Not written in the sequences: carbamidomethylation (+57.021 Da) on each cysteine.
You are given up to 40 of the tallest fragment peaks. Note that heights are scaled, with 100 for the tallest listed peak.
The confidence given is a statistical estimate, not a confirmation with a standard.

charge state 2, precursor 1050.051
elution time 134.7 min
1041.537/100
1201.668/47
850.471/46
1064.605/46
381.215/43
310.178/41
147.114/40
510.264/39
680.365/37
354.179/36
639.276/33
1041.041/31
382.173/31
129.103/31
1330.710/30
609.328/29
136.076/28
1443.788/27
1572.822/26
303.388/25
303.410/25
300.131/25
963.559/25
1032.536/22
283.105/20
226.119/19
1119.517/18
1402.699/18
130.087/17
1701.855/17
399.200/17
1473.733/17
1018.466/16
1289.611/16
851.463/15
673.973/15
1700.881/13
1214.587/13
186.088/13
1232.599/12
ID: QGNVQELEHTIGLAVEAYK (almost certain, 99%)
Elemental formula: C92H147N25O31; Share of listed intensity explained: 85%; From protein: aldehyde dehydrogenase (NAD(+)) (Aldh7A1, Q8SXQ1); Location: 80-98; Observed mass: 2098.087 Da; Order taken from the database: Q1-G2, G12-L13
Matched peaks:
precursor-17^2 1041.537
y11 1201.668
y8 850.471
y10 1064.605
y3 381.215
y2 310.178
y1 147.114
y4 510.264
y6 680.365
b6-17 639.276
precursor-18^2 1041.041
b4-17 382.173
y1-18 129.103
y12 1330.710
y5 609.328
immonium Y 136.076
y13 1443.788
y14 1572.822
b3 300.131
y9 963.559
b3-17 283.105
b10-17 1119.517
b13-17 1402.699
y1-17 130.087
b16-17 1701.855
b4 399.200
b14-17 1473.733
b9-17 1018.466
b12-17 1289.611
y15 1700.881
b2 186.088
b11-17 1232.599

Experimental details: Species of origin: Drosophila melanogaster. For digestion, trypsin was used. Fragmentation mode: HCD.